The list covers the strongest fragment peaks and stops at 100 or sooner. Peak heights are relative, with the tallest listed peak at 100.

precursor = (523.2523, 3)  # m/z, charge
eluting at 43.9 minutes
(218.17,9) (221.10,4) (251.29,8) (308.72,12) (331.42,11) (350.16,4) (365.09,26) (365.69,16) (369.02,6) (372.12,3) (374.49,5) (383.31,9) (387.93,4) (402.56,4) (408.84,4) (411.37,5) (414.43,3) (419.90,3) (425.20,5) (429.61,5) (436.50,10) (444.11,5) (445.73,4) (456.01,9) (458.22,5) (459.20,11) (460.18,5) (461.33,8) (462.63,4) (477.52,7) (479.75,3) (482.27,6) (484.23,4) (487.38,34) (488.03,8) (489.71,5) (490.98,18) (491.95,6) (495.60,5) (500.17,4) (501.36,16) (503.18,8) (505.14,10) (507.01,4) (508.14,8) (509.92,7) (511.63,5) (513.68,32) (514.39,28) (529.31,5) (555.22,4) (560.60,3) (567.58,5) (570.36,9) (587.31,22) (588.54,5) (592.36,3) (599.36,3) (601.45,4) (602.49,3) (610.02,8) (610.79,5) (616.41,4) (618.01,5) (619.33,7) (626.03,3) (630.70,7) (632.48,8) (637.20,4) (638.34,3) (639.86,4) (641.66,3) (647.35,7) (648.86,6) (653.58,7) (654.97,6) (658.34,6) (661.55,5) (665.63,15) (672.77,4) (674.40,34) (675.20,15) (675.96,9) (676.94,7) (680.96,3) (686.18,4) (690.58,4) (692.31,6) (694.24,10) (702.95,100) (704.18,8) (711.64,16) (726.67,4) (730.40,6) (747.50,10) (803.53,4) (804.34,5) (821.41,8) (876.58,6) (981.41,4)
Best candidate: YGEKVDEC[+57.0215]QQLAK, 0.99
PTMs: carbamidomethylation on C8
Calculated mass: 1566.7348 Da
Error: +0.2 ppm
Share of listed intensity explained: 34%
Bonds covered: 10 of 12
Source protein: Plectin (PLEC, A0A8I3N0L9)
Precursor neutral mass: 1566.735 Da
Identified fragments: 218.17 (y(2)) | 221.10 (b(2)) | 331.42 (y(3)) | 350.16 (b(3)) | 459.20 (y(4)) | 487.38 (y(8)-H2O^2) | 570.36 (y(5)-NH3) | 587.31 (y(5)) | 610.02 (y(10)^2) | 674.40 (y(11)^2) | 692.31 (b(6)) | 702.95 (y(12)^2) | 711.64 (b(12)^2) | 747.50 (y(6)) | 821.41 (b(7)) | 876.58 (y(7)) | 981.41 (b(8))

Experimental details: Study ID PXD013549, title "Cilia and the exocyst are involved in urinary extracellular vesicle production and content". The sample under study is from Canis lupus familiaris. Sample conditions: strain: MDCK; material: extracellular vesicles from conditioned medium; medium: MEM with 5% exosome-depleted FBS; extract: ultracentrifugation pellet, tryptic digest. The peptides come from proteins digested with trypsin. Mass spectrometer: LTQ Orbitrap Elite. Fragment tolerance: 0.5 m/z.